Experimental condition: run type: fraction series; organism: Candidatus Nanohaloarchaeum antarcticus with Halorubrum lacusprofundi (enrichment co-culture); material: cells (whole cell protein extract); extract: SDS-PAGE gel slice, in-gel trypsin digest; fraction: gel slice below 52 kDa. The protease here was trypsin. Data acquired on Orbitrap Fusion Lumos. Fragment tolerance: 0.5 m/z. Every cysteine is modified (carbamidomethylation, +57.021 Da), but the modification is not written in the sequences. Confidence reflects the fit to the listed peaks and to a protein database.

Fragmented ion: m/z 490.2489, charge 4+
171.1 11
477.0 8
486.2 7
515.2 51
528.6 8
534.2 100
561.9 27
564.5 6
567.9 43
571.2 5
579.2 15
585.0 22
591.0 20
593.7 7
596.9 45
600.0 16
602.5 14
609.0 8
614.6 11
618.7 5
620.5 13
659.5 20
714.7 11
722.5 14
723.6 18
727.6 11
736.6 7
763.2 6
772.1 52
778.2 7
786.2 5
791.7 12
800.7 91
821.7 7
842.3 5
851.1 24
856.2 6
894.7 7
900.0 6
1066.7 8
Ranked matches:
1. VASTGPQNHSLTRDEFAK [very strong, 99%]
Modifications: none
Chemical formula: C83H132N26O29
Calculated monoisotopic mass: 1956.9654 Da
Error: +0.6 ppm
Cleavages seen: 9 of 17
Neutral mass: 1956.966 Da
Stretches of unproven order: S10-K18
Fragment assignments:
1066.7  y9
602.5  y10(2+) +H
659.5  y11(2+) +N
723.6  y12(2+) +Q
772.1  y13(2+) +P
515.2  y13(3+)
800.7  y14(2+) +G
851.1  y15(2+) +T
567.9  y15(3+)
894.7  y16(2+) +S
596.9  y16(3+)
620.5  y17(3+) +A
171.1  b2 +VA
534.2  y9(2+) or y14(3+)
714.7  y12-18(2+) or y12-17(2+)
791.7  y14-18(2+) or y14-17(2+)